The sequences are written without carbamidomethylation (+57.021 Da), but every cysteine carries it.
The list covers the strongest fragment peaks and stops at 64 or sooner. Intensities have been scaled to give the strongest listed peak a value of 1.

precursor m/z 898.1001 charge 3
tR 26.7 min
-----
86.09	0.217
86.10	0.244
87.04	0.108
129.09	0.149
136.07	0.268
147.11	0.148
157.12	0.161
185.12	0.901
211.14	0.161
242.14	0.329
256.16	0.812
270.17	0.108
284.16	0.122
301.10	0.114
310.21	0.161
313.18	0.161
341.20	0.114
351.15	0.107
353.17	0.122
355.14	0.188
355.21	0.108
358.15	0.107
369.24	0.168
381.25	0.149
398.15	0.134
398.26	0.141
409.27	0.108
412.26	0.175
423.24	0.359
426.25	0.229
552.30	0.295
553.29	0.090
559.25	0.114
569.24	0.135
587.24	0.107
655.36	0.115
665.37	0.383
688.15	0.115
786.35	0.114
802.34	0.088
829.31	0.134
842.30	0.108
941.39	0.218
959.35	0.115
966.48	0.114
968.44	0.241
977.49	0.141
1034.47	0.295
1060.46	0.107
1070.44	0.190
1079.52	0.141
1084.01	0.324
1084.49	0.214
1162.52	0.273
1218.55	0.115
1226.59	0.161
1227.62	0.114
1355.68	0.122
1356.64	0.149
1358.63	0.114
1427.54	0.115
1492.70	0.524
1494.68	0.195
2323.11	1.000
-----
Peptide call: LAALGVVDSEIMHEFNANDLEYLK selected as M+1
How sure: 0.85
PTMs: none | Elemental formula: C120H187N29O39S | Monoisotopic mass: 2690.3262 Da | Share of listed intensity explained: 36% | Bond coverage: 9 of 23 | Protein: Isoleucine--tRNA ligase (ileS, A0AB74KNG8) | Species: Helicobacter pylori
Fragment ions: 552.30 is y4; 665.37 is y5; 1079.52 is y9; 1226.59 is y10; 1492.70 is y12; 1034.47 is y17 2+; 1084.01 is y18 2+; 2323.11 is y20; 1218.55 is y21 2+; 256.16 is b3; 369.24 is b4; 968.44 is y16-NH3 2+; 86.10 is imm. L/I

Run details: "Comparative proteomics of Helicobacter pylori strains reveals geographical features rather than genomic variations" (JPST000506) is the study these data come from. Proteins were proteolysed with trypsin.